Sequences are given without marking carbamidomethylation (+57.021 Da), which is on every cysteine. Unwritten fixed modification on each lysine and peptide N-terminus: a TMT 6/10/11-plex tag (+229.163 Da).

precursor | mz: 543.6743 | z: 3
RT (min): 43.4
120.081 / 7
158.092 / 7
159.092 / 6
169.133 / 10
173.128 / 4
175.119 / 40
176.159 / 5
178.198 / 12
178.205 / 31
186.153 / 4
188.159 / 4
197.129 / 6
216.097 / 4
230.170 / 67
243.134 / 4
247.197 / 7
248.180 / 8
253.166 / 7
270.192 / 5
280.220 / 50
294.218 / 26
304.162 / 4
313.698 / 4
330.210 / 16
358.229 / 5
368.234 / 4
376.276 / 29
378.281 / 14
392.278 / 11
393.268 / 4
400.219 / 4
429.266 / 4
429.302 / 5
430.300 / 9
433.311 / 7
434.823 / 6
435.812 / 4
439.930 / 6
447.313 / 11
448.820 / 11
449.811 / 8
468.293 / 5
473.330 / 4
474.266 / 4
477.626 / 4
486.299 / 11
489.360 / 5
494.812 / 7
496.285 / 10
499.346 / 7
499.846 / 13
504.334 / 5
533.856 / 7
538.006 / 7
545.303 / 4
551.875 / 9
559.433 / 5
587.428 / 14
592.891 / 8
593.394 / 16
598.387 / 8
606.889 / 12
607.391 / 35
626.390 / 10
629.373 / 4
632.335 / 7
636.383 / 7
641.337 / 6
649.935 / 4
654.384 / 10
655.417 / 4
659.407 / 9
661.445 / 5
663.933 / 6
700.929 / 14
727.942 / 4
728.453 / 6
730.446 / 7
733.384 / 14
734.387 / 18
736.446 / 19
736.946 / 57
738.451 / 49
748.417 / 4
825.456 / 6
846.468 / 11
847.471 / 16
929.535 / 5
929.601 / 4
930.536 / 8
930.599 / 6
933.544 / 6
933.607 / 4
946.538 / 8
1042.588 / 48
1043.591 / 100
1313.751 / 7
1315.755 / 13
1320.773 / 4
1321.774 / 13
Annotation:
y1-NH3 158.092
y1 175.119
tag ion 230.170
b1++ 294.218
y2 304.162
b3++ 392.278
y3-NH3 400.219
b4++ 448.820
b5++ 499.346
b6-H2O++ 533.856
y4 545.303
a1 559.433
b1 587.428
b7++ 606.889
y5 632.335
y6 733.384
y7 846.468
y9 1042.588
Best match: KPVLTSQLER
Confidence: almost certain, 99%
Modified residues: only the fixed ones; Theoretical neutral mass: 1628.0027 Da; Mass error: -1.0 ppm; Explained intensity: 25%; Backbone bonds with an ion: 8 of 9; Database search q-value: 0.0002; From protein: Aldehyde dehydrogenase family 16 member A1 (Aldh16a1, Q571I9); Protein's organism: Mus musculus; Neutral mass: 1628.001 Da; Order not fixed by the main ion series: P2-V3

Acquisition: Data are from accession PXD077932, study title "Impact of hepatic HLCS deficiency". Species sampled: Mus musculus. Sample details: run type: fraction series; material: liver; genotype: Hlcs floxed; time: 24 h fasted; tmt mix: eGFP-injected control and iCre-injected Hlcs liver knockout; fraction: 11. The proteins were cleaved with trypsin. Instrument: Orbitrap Fusion Lumos; fragmentation: HCD.